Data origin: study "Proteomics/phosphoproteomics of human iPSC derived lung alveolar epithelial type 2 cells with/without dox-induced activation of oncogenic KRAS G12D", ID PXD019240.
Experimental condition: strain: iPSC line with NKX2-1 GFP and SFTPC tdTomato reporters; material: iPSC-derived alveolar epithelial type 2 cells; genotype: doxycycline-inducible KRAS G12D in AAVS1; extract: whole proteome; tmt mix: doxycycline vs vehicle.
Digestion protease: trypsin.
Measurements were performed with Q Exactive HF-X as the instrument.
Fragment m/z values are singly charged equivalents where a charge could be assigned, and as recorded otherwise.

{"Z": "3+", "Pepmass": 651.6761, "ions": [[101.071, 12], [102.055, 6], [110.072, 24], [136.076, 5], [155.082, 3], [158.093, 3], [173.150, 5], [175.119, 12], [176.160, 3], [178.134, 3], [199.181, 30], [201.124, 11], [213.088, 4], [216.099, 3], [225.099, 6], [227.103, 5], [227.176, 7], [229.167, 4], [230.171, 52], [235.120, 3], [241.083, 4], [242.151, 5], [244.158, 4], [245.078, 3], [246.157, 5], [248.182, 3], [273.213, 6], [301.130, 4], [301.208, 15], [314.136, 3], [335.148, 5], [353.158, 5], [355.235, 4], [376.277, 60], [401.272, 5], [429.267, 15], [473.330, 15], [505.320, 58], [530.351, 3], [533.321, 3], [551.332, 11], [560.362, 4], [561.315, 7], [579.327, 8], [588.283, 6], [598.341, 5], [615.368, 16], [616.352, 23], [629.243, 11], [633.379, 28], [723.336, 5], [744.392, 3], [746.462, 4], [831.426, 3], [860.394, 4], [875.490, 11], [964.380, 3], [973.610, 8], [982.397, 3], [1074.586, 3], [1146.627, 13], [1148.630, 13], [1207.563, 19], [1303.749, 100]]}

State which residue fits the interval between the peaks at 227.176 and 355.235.
The spacing of 128.059 matches glutamine (Q), whose residue mass is 128.059.

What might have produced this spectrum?
LIQSHPESAEDLQEK(tmt) [99%]

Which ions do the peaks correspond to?
imm. Q (101.071), imm. E (102.055), imm. H (110.072), a2 (199.181), b2 (227.176), cleaved tag (230.171), y2-H2O++ (244.158), PES internal (314.136), QSH-H2O internal (335.148), QSH internal (353.158), b3 (355.235), y1 (376.277), y2 (505.320), a5 (551.332), b5-H2O (561.315), b5 (579.327), y3-H2O (615.368), y3-NH3 (616.352), PESAED internal (629.243), y3 (633.379), y4 (746.462), b11 (1207.563)